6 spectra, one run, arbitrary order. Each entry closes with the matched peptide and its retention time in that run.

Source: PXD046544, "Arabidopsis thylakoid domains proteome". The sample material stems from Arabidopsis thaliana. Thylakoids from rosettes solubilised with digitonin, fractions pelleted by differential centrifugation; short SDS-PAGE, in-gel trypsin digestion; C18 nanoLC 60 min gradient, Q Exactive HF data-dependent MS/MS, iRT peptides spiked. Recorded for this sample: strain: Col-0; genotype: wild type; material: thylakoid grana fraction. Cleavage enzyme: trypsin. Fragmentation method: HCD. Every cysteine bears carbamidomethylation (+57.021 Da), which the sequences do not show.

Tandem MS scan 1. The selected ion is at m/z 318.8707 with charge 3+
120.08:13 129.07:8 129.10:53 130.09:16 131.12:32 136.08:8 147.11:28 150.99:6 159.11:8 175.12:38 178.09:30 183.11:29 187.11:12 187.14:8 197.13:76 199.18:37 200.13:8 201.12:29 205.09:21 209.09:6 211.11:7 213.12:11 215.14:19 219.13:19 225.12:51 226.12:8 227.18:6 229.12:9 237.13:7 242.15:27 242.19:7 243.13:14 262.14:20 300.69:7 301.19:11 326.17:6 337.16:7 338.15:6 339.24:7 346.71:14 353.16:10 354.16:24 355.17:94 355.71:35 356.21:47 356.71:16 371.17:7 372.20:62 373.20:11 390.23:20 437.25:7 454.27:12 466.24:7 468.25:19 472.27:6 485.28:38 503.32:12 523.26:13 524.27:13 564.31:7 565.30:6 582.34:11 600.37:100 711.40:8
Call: LIQPLKDK, probability 99%
Marked peaks: {"y(1)-18": 129.10, "y(1)-17": 130.09, "y(1)": 147.11, "y(3)-17^2": 187.11, "a(2)": 199.18, "b(2)": 227.18, "y(2)": 262.14, "y(5)^2": 300.69, "internal PLK": 339.24, "y(6)-18^2": 355.71, "y(3)": 390.23, "internal PLKD": 454.27, "y(4)": 503.32, "y(5)": 600.37, "y(6)-17": 711.40}
Recorded at 16.2 min

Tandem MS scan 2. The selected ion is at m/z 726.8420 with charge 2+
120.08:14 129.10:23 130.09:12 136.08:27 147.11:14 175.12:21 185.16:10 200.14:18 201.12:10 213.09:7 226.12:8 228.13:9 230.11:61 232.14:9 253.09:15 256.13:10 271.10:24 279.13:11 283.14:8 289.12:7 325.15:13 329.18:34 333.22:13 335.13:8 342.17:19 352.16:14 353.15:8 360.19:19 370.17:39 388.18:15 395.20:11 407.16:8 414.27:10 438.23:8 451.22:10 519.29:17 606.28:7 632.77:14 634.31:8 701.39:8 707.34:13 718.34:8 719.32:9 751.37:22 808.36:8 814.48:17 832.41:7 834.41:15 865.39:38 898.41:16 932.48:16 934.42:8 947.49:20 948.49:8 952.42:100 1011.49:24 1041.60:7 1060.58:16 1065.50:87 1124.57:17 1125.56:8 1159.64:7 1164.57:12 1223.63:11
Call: GGSSVISGCEWSVK, probability 99%
Marked peaks: {"y(1)-18": 129.10, "y(1)-17": 130.09, "y(1)": 147.11, "b(4)-18": 271.10, "b(4)": 289.12, "y(3)": 333.22, "a(5)": 360.19, "b(5)-18": 370.17, "b(5)": 388.18, "y(4)": 519.29, "y(6)": 808.36, "y(7)": 865.39, "y(8)": 952.42, "y(9)": 1065.50, "y(10)": 1164.57}
Recorded at 30.2 min

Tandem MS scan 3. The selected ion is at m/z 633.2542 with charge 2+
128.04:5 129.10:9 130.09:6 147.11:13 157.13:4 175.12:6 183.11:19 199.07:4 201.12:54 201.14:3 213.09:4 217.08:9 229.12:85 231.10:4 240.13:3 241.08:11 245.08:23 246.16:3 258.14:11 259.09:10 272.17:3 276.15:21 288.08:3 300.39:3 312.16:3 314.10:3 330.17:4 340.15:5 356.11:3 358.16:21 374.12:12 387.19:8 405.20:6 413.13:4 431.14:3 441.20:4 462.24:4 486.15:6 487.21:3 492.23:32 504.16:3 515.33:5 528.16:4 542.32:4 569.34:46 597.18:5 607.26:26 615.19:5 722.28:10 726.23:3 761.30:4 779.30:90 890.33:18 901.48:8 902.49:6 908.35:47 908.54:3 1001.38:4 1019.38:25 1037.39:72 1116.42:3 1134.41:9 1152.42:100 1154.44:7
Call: IDEEGDDSEEK, probability 99%
Marked peaks: {"y(1)-18": 129.10, "y(1)-17": 130.09, "y(1)": 147.11, "internal SE-18": 199.07, "a(2)": 201.12, "internal SE": 217.08, "b(2)": 229.12, "internal EE-28": 231.10, "internal EE-18": 241.08, "internal DE": 245.08, "y(2)-18": 258.14, "internal EE": 259.09, "y(2)": 276.15, "internal GDD": 288.08, "a(3)": 330.17, "b(3)-18": 340.15, "internal DEE-18": 356.11, "b(3)": 358.16, "internal DEE": 374.12, "y(3)-18": 387.19, "y(3)": 405.20, "internal DEEG": 431.14, "y(4)": 492.23, "y(5)": 607.26, "y(6)": 722.28, "y(7)-18": 761.30, "y(7)": 779.30, "y(8)-18": 890.33, "y(8)": 908.35, "y(9)-18": 1019.38, "y(9)": 1037.39, "y(10)-18": 1134.41, "y(10)": 1152.42}
Recorded at 8.0 min

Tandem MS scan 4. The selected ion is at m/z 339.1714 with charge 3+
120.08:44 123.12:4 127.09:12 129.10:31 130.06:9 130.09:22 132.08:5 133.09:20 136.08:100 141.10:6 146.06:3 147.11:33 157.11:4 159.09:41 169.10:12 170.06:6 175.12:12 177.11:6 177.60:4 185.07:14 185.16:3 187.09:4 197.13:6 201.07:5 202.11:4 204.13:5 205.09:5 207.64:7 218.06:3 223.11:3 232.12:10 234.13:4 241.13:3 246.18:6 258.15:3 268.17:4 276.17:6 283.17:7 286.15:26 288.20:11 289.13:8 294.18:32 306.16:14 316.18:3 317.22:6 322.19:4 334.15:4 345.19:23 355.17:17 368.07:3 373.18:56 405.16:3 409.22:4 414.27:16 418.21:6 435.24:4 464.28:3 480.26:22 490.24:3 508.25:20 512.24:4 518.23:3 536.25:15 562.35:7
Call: RESYWFK, probability 98%
Marked peaks: {"imm. F": 120.08, "y(1)-18": 129.10, "y(1)-17": 130.09, "imm. Y": 136.08, "y(1)": 147.11, "imm. W": 159.09, "y(3)-17^2": 232.12, "a(2)": 258.15, "y(2)-18": 276.17, "b(2)": 286.15, "y(2)": 294.18, "internal WF-28": 306.16, "internal WF": 334.15, "a(3)": 345.19, "b(3)-18": 355.17, "b(3)": 373.18, "y(3)": 480.26, "prec^2": 508.25, "b(4)-18": 518.23, "b(4)": 536.25}
Recorded at 25.0 min

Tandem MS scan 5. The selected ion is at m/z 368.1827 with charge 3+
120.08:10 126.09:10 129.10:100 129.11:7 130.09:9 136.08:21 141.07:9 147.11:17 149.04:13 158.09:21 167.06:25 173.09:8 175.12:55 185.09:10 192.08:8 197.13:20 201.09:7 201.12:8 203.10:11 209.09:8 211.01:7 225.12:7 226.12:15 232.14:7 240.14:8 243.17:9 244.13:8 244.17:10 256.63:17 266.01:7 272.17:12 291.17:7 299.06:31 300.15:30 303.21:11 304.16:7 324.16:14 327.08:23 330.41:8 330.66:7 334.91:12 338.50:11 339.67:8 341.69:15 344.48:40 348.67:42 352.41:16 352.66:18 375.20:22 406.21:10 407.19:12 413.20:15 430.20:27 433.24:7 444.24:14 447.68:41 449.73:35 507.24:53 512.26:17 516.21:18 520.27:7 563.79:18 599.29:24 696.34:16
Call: DKYPSHAER, probability 90%
Marked peaks: {"imm. R": 129.11, "imm. Y": 136.08, "y(1)-17": 158.09, "y(1)": 175.12, "b(2)-18": 226.12, "b(2)": 244.13, "y(4)^2": 256.63, "y(5)^2": 300.15, "y(2)": 304.16, "y(6)-18^2": 339.67, "y(6)^2": 348.67, "y(3)": 375.20, "b(3)": 407.19, "y(7)^2": 430.20, "y(4)": 512.26, "y(5)": 599.29, "y(6)": 696.34}
Recorded at 6.5 min

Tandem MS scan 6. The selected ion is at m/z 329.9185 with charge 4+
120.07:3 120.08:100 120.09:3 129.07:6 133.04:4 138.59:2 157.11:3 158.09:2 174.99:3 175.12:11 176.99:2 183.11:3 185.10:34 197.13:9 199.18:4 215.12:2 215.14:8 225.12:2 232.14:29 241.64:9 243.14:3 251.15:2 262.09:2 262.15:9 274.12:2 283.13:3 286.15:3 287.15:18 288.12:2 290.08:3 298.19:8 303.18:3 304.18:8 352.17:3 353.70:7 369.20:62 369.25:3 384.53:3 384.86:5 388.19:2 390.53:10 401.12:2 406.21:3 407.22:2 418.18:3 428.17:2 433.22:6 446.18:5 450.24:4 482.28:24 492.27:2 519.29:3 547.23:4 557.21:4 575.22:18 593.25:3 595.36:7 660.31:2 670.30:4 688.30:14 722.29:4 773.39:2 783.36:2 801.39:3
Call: FRECELIHGR, probability 99%
Marked peaks: {"imm. F": 120.08, "imm. C(cam)": 133.04, "y(1)-18": 157.11, "y(1)-17": 158.09, "y(1)": 175.12, "y(3)^2": 185.10, "y(2)": 232.14, "y(4)^2": 241.64, "internal IH": 251.15, "internal EC-28": 262.09, "internal RE": 286.15, "b(2)-17": 287.15, "internal EC": 290.08, "y(5)^2": 298.19, "b(2)": 304.18, "y(3)-17": 352.17, "y(6)-18^2": 353.70, "y(3)": 369.20, "y(9)^3": 390.53, "internal REC-18": 428.17, "b(3)": 433.22, "internal REC": 446.18, "y(4)": 482.28, "internal RECE": 575.22, "b(4)": 593.25, "y(5)": 595.36, "b(5)": 722.29}
Recorded at 18.4 min